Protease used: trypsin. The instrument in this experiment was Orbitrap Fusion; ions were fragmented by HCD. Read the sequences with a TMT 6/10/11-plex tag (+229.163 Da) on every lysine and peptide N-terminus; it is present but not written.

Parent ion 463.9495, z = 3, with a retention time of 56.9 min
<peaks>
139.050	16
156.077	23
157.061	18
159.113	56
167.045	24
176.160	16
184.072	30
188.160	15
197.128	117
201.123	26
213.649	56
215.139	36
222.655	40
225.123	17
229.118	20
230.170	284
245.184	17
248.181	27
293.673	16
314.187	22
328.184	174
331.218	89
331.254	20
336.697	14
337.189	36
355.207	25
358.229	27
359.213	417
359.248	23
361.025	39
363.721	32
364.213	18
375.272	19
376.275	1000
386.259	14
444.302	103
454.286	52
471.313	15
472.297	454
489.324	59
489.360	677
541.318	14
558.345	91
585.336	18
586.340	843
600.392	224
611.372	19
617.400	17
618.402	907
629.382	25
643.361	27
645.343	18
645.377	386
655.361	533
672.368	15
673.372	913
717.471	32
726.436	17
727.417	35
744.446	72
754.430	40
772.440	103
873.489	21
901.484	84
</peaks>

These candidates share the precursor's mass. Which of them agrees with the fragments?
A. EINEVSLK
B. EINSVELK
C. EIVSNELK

EINSVELK, labeled B. Matched b and y ions stand at 7 for A, 11 for B and 8 for C.

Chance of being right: 99%
Peak labels: 201.123 is internal VE-CO; 229.118 is internal VE; 230.170 is tag ion; 245.184 is y2++; 331.218 is a1; 359.213 is b1; 359.248 is y1-NH3; 376.275 is y1; 444.302 is a2; 454.286 is b2-H2O; 472.297 is b2; 489.360 is y2; 558.345 is a3; 586.340 is b3; 600.392 is y3-H2O; 618.402 is y3; 645.377 is a4; 655.361 is b4-H2O; 673.372 is b4; 717.471 is y4; 744.446 is a5; 754.430 is b5-H2O; 772.440 is b5; 873.489 is a6; 901.484 is b6